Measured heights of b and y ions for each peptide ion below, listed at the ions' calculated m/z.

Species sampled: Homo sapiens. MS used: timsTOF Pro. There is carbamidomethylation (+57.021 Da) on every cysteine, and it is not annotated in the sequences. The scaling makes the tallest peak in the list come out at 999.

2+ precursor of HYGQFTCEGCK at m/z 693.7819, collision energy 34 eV
301.13 999 b2+
307.14 471 y2+
358.15 342 b3+
364.16 461 y3+
486.21 658 b4+
493.21 264 y4+
633.28 388 b5+
653.24 342 y5+
734.33 191 b6+
754.29 233 y6+
894.36 481 b7+
901.35 450 y7+
1023.40 191 b8+
1029.41 274 y8+
1080.42 243 b9+
1086.43 305 y9+
1240.45 259 b10+
1249.50 150 y10+

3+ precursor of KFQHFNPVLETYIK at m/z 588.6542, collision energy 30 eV
260.20 258 y2+
344.68 804 b5++
383.72 302 y6++
401.70 936 b6++
423.26 195 y3+
450.23 547 b7++
481.78 377 y8++
499.76 647 b8++
524.31 408 y4+
538.80 390 y9++
541.29 521 b4+
556.31 402 b9++
653.35 496 y5+
671.35 528 b11++
680.87 383 y11++
688.36 358 b5+
766.43 999 y6+
802.40 521 b6+
809.42 364 b13++
818.43 471 y13++
865.50 245 y7+
962.56 704 y8+
1076.60 157 y9+
1223.67 358 y10+
1360.73 232 y11+

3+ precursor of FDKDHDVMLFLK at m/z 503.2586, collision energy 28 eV
260.20 999 y2+
263.10 887 b2+
322.15 999 b5++
379.66 831 b6++
407.27 640 y3+
429.19 842 b7++
494.71 662 b8++
501.78 674 y8++
520.35 808 y4+
559.29 584 y9++
623.34 741 y10++
643.28 449 b5+
651.39 763 y5+
680.85 752 y11++
681.33 674 b11++
750.46 236 y6+
758.31 741 b6+
857.38 471 b7+
865.49 528 y7+
988.42 606 b8+
1002.54 539 y8+
1101.50 270 b9+

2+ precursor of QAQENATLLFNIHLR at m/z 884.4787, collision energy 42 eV
288.20 454 y2+
328.16 390 b3+
425.26 368 y3+
457.20 224 b4+
538.35 253 y4+
571.25 63 b5+
642.28 431 b6+
652.39 293 y5+
743.33 230 b7+
799.46 999 y6+
856.42 247 b8+
912.54 477 y7+
969.50 149 b9+
1025.63 321 y8+
1116.57 57 b10+
1126.67 310 y9+
1197.71 69 y10+
1311.75 63 y11+
1343.70 138 b12+
1440.80 126 y12+

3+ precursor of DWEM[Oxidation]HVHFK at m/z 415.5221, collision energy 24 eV
294.18 510 y2+
302.11 228 b2+
334.19 281 y5++
407.71 522 y6++
431.24 999 y3+
472.23 359 y7++
530.31 518 y4+
667.37 285 y5+
814.40 192 y6+
943.45 188 y7+

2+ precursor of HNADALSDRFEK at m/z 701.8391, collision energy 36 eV
323.15 387 b3+
438.17 999 b4+
509.21 70 b5+
579.32 352 y4+
622.29 422 b6+
694.35 253 y5+
709.33 331 b7+
781.38 626 y6+
824.35 70 b8+
965.51 415 y8+
1080.53 422 y9+
1151.57 668 y10+
1256.57 77 b11+
1265.61 289 y11+

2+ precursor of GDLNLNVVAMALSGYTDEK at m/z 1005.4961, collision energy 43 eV
276.16 494 y2+
400.18 483 b4+
492.23 473 y4+
513.27 763 b5+
627.31 978 b6+
655.29 107 y5+
712.31 612 y6+
726.38 623 b7+
799.35 129 y7+
825.45 999 b8+
896.48 526 b9+
912.43 311 y8+
983.47 419 y9+
1027.52 870 b10+
1098.56 301 b11+
1114.51 247 y10+
1185.55 107 y11+
1284.61 451 y12+
1497.73 580 y14+

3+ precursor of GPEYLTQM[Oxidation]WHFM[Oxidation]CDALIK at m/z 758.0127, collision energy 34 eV
260.20 391 y2+
284.12 999 b3+
360.19 267 y6++
373.28 484 y3+
444.32 465 y4+
447.19 577 b4+
507.24 596 y8++
559.34 62 y5+
560.27 329 b5+
575.77 379 y9++
661.32 316 b6+
668.81 267 y10++
742.33 459 y11++
777.33 230 b12++
789.38 62 b7+
806.36 329 y12++
856.88 689 y13++
866.41 180 y7+
913.43 614 y14++
936.41 230 b8+
950.38 130 b15++
994.96 379 y15++
1013.48 434 y8+
1059.48 416 y16++
1108.00 428 y17++
1150.54 130 y9+
1336.62 459 y10+